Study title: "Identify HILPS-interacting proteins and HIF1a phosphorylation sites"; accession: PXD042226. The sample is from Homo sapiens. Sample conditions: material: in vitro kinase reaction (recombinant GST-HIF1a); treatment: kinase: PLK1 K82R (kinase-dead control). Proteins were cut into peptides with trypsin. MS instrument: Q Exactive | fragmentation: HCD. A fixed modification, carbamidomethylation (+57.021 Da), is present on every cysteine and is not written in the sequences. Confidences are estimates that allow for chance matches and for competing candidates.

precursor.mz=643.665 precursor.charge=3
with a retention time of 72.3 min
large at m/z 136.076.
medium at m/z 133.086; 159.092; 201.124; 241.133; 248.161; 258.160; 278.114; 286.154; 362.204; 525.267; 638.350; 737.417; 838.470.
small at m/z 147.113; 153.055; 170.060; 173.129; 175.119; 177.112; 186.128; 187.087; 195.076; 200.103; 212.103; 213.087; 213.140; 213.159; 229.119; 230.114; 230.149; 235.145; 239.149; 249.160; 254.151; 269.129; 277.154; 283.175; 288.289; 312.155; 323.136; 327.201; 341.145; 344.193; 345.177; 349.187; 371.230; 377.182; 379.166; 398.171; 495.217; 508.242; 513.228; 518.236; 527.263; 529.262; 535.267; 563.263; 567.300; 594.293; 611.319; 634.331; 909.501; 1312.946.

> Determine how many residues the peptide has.
17 residues in total.

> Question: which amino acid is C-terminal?
K, that is, lysine.

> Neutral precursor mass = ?
Neutral mass: 1927.973 Da; formula: (m/z − 1.00728) × 3.

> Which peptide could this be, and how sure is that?
GGYVWVETQATVIYNTK
Confidence in the match: almost certain

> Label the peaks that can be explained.
147.113 -> y1; 248.161 -> y2; 362.204 -> y3; 525.267 -> y4; 638.350 -> y5; 737.417 -> y6; 838.470 -> y7; 909.501 -> y8; 634.331 -> y11++; 278.114 -> b3; 377.182 -> b4; 563.263 -> b5; 230.149 -> y2-H2O; 344.193 -> y3-H2O; 345.177 -> y3-NH3; 508.242 -> y4-NH3; 349.187 -> a4; 535.267 -> a5; 173.129 -> int(TV-CO); 200.103 -> int(QA); 201.124 -> int(TV); 212.103 -> int(TQ-H2O); 213.159 -> int(VI); 229.119 -> int(VE); 230.114 -> int(TQ); 249.160 -> int(IY-CO); 258.160 -> int(VW-CO); 277.154 -> int(IY); 286.154 -> int(VW); 136.076 -> immonium Y; 159.092 -> immonium W

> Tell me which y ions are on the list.
y1, y2, y3, y4, y5, y6, y7, y8 and y11.

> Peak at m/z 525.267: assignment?
m/z 525.267 is labelled y4, which refers to the last 4 residues (YNTK), charge 1+.

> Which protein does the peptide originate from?
Hypoxia-inducible factor 1-alpha (HIF1A, Q16665), residues 312 to 328.

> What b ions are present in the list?
b3, b4 and b5.